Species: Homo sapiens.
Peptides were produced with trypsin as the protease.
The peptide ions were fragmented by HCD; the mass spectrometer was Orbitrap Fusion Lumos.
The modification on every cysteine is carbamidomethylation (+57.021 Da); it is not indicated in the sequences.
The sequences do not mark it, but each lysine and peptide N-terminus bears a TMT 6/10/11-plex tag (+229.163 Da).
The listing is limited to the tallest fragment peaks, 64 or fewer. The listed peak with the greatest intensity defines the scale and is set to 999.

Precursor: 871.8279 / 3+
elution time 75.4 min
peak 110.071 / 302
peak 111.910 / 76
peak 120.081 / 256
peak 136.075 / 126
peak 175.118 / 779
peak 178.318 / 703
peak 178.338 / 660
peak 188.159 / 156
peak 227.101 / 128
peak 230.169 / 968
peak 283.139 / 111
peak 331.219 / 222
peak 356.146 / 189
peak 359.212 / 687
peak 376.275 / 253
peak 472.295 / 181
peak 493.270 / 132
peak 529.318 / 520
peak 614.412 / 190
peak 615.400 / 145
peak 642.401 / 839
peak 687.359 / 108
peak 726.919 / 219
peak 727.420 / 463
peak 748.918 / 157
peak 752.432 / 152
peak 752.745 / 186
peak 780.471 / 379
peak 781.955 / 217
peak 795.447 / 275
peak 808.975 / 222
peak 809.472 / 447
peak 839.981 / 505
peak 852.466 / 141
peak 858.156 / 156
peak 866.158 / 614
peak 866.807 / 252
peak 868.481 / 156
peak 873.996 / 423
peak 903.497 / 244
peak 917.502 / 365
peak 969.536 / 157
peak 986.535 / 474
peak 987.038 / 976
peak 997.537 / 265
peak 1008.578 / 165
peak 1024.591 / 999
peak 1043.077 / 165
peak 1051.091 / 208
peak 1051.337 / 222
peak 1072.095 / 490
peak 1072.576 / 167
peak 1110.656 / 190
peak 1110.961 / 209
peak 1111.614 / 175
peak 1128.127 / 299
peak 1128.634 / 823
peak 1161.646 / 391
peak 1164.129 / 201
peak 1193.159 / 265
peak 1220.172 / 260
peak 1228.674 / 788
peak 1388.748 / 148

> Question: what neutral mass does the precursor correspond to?
2612.462 Da, which is the difference m/z − 1.00728 multiplied by 3.

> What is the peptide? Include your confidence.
{"ELGLPEELVSRHPFPGPGLAIR": 0.99}

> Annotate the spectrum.
175.12: y1
780.47: y8
1024.59: y10
1161.65: y11
752.43: y14(2+)
808.98: y15(2+)
986.54: y18(2+)
359.21: b1
472.30: b2
529.32: b3
642.40: b4
868.48: b6
997.54: b7
726.92: b11(2+)
795.45: b12(2+)
917.50: b14(2+)
1043.08: b17(2+)
1128.13: b19(2+)
1220.17: b21(2+)
331.22: a1
866.16: prec-NH3(3+)
227.10: internal-PE
356.15: internal-PEE
110.07: imm H
120.08: imm F
230.17: whole tag
987.04: y18(2+) iso1

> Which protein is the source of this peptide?
GMP synthase [glutamine-hydrolyzing] (GMPS, P49915), residues 425 to 446.

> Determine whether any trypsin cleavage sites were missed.
Yes, 1: after R11.